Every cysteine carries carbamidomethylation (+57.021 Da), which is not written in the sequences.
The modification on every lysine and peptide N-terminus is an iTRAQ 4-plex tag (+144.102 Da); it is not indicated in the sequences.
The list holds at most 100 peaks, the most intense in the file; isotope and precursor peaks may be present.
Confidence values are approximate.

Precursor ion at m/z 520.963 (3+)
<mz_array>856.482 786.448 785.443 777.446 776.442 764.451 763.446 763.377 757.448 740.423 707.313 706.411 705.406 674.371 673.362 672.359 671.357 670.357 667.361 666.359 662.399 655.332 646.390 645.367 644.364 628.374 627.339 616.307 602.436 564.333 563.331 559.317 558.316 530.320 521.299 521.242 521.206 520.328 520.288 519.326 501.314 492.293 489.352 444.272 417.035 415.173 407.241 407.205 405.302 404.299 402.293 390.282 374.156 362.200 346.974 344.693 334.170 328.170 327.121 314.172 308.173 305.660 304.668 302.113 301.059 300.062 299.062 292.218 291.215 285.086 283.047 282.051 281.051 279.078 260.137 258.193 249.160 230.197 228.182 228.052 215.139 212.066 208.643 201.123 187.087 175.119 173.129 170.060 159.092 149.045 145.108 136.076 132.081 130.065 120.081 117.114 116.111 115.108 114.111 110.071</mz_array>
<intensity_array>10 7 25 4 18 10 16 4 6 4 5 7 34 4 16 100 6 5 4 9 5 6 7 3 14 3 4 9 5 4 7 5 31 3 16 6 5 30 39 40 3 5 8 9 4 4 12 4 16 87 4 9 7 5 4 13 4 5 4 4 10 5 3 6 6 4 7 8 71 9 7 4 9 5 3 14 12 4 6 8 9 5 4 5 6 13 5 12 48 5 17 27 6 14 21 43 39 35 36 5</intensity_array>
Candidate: LWNNLAWDLK
ID confidence: secure, 99%
Mods: only the fixed ones | Elemental formula: C69[13C]6H113N17[15N]2O17 | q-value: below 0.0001 | Protein match: Epididymis-specific alpha-mannosidase (Man2b2, O54782) | Location: 807-816 | Taxon: Mus musculus | Precursor neutral mass: 1559.867 Da
Ions assigned:
m/z 114.111: tag reporter
m/z 115.108: tag reporter
m/z 116.111: tag reporter
m/z 117.114: tag reporter
m/z 145.108: whole tag
m/z 159.092: immonium W
m/z 230.197: a1
m/z 258.193: b1
m/z 291.215: y1
m/z 292.218: y1 13C
m/z 302.113: int(WD)
m/z 344.693: y4-NH3++
m/z 404.299: y2
m/z 405.302: y2 13C
m/z 415.173: int(WNN)
m/z 444.272: b2
m/z 501.314: y3-H2O
m/z 519.326: y3
m/z 530.320: a3
m/z 558.316: b3
m/z 559.317: b3 13C
m/z 644.364: a4
m/z 645.367: a4 13C
m/z 655.332: b4-NH3
m/z 672.359: b4
m/z 673.362: b4 13C
m/z 674.371: b4 13C2
m/z 705.406: y4
m/z 706.411: y4 13C
m/z 757.448: a5
m/z 776.442: y5
m/z 777.446: y5 13C
m/z 785.443: b5
m/z 786.448: b5 13C
m/z 856.482: b6

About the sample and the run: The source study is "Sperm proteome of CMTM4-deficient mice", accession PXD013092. The material is from Mus musculus. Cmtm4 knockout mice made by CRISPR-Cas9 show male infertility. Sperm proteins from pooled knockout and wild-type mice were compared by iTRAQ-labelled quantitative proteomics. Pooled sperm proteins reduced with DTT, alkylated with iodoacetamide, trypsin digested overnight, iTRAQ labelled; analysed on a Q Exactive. Sample conditions: material: sperm; itraq mix: Cmtm4 knockout and wild type. Cleavage enzyme: trypsin. Spectra from Q Exactive.